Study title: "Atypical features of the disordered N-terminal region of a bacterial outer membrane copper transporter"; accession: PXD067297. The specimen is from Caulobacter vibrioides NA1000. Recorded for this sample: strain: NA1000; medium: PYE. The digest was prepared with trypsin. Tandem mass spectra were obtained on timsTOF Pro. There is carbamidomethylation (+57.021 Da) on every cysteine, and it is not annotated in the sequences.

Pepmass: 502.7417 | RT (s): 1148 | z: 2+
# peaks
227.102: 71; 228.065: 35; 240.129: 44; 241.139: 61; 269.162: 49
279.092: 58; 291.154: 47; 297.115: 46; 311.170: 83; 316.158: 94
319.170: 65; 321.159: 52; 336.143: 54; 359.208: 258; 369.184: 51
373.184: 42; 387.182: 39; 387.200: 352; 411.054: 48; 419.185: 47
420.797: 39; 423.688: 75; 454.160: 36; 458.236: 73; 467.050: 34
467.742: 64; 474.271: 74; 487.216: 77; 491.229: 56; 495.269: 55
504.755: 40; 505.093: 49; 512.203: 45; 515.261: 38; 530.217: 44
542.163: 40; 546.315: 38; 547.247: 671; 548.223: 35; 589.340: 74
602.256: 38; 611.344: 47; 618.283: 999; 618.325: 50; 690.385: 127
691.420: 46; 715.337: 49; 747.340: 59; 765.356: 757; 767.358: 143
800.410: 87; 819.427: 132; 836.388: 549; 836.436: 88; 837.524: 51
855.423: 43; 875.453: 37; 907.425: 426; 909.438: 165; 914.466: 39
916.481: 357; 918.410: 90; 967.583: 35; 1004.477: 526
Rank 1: PAAFAGAEDR
Estimated confidence: high, 99%
Modifications: none
Theoretical neutral mass: 1003.4723 Da
Precursor error: -3.4 ppm
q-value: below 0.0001
Cleavage: one end was not made by the enzyme
Stretches of unproven order: D9-R10
Peak identities:
* 359.208 = a4
* 387.200 = b4
* 419.185 = y3
* 458.236 = b5
* 515.261 = b6
* 530.217 = y5-NH3
* 547.247 = y5
* 618.283 = y6
* 715.337 = b8
* 747.340 = y7-H2O
* 765.356 = y7
* 836.388 = y8
* 907.425 = y9
* 1004.477 = prec